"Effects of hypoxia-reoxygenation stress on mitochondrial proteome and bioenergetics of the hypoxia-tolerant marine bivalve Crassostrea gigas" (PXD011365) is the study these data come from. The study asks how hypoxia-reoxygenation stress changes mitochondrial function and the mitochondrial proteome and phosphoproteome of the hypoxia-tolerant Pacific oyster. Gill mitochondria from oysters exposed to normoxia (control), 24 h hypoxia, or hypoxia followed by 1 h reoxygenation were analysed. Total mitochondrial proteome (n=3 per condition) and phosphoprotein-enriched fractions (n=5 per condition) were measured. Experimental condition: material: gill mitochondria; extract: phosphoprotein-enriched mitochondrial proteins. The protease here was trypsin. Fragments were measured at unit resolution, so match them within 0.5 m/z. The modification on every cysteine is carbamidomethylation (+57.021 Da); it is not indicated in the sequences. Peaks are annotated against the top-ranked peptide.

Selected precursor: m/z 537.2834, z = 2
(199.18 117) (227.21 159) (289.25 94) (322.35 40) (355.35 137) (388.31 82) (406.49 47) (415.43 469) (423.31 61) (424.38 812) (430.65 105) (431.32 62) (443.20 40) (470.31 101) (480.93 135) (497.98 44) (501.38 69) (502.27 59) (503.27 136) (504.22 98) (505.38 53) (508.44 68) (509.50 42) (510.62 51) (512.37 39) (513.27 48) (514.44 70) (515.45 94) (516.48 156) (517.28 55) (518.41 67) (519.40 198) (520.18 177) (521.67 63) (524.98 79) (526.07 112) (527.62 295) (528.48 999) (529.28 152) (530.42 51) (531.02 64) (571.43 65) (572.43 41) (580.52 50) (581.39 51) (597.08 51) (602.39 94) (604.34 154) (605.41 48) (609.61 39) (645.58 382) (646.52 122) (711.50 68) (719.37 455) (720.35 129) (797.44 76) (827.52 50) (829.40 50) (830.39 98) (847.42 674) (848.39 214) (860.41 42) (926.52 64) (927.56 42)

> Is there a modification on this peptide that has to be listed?
None to report.

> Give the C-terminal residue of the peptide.
Arginine, i.e. R.

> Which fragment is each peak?
289.25 -> y2 +NR | 388.31 -> y3 +V | 503.27 -> y4 +D | 604.34 -> y5 +T | 719.37 -> y6 +D | 847.42 -> y7 +Q | 424.38 -> y7^2 | 480.93 -> y8^2 +L | 227.21 -> b2 +LL | 355.35 -> b3 +Q | 470.31 -> b4 +D | 571.43 -> b5 +T | 829.40 -> y7-H2O | 830.39 -> y7-NH3 | 415.43 -> y7-H2O^2 | 199.18 -> a2 | 528.48 -> p-H2O^2 | 605.41 -> y5+i | 720.35 -> y6+i | 848.39 -> y7+i

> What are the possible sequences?
LLQDTDVNR (0.99)

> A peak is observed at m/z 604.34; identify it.
The m/z 604.34 peak is y5, meaning the last 5 residues (TDVNR), charge 1+.

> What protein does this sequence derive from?
Neurobeachin (CGI_10022557, K1QET6), residues 1345 to 1353; it is shared, with other genes numbering 1.